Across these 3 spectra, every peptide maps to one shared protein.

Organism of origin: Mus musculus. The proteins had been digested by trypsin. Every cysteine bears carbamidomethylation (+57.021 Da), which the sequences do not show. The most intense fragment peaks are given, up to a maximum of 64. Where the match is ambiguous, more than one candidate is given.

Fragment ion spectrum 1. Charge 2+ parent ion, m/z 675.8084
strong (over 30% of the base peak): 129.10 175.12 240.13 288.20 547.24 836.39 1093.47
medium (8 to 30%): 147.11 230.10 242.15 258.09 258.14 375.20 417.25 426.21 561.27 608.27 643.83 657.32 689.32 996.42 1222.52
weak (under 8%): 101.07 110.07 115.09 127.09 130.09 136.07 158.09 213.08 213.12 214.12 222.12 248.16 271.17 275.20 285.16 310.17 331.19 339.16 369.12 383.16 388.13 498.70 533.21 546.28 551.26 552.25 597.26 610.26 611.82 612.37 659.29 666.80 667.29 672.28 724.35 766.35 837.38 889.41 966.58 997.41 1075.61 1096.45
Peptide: KEPCFQGEAER 0.99
Interpreted peaks: y9 = 1093.47, y9^2 = 547.24, y1 = 175.12, y7 = 836.39, b2-H2O = 240.13, y5 = 561.27, y8 = 996.42, int. PC = 258.09, y6 = 689.32, y10 = 1222.52, int. PC-CO = 230.10, b2 = 258.14, y3 = 375.20, parent-NH3^2 = 667.29, y1-NH3 = 158.09, int. PCFQ = 533.21, parent-H2O^2 = 666.80, Imm-Q = 101.07

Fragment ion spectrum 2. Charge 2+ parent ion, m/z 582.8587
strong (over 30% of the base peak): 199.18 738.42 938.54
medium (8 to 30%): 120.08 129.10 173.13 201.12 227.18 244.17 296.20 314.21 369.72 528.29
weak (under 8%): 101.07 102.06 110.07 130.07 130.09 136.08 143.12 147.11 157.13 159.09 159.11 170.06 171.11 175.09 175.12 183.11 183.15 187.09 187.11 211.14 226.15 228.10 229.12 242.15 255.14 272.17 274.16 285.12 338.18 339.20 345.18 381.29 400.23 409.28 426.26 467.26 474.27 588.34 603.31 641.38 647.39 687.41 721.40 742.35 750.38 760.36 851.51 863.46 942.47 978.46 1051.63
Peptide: LLSLPIQQPR 0.99
Interpreted peaks: y6 = 738.42, y8 = 938.54, a2 = 199.18, b3-H2O = 296.20, b2 = 227.18, y6^2 = 369.72, b3 = 314.21, y4 = 528.29, int. LS-CO = 173.13, int. LS = 201.12, y7 = 851.51, int. LP-CO = 183.15, y2 = 272.17, y5 = 641.38, y1 = 175.12, int. LP = 211.14, y6-NH3 = 721.40, int. PIQQ = 467.26, y2-NH3 = 255.14, y3 = 400.23, int. PIQ = 339.20, b4-H2O = 409.28, y9 = 1051.63, y7^2 = 426.26, Imm-Q = 101.07, int. IQ = 242.15, int. LS-H2O = 183.11

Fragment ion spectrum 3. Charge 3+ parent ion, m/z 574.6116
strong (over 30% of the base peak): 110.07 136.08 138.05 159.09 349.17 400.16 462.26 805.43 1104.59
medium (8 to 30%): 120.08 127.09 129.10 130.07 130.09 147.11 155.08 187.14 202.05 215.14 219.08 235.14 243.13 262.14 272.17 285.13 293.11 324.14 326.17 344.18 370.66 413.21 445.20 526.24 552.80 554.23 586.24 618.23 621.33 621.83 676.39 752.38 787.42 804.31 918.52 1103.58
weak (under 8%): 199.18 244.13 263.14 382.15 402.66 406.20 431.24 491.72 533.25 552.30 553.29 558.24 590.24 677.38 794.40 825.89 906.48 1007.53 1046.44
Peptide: AM[Oxidation]DFHWIETILSDK 0.99
Interpreted peaks: Imm-W = 159.09, y3 = 349.17, y4 = 462.26, Imm-H = 110.07, y7 = 805.43, y9 = 1104.59, int. DFH = 400.16, y6 = 676.39, y1 = 147.11, y1-H2O = 129.10, y8 = 918.52, y2 = 262.14, int. TI = 215.14, b5-CH4SO = 554.23, b5 = 618.23, b2-CH4SO = 155.08, Imm-F = 120.08, y1-NH3 = 130.09, int. IE = 243.13, int. FH = 285.13, int. DFHW = 586.24, y10^2+i = 621.83, y12^2 = 752.38, int. TI-CO = 187.14, y10^2 = 621.33, b2 = 219.08, y7-H2O = 787.42, int. IET-H2O = 326.17, b6 = 804.31, int. IET = 344.18, y9^2 = 552.80, int. HW = 324.14, b6^2 = 402.66, a5 = 590.24, y2-H2O = 244.13, b8 = 1046.44, y13^2 = 825.89

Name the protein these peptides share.
CMP-N-acetylneuraminate-beta-galactosamide-alpha-2,3-sialyltransferase 4 (St3gal4, Q91Y74).

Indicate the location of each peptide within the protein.
KEPCFQGEAER (43-53), AMDFHWIETILSDK (194-207), LLSLPIQQPR (244-253).

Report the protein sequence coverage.
35 of its 333 residues (11%).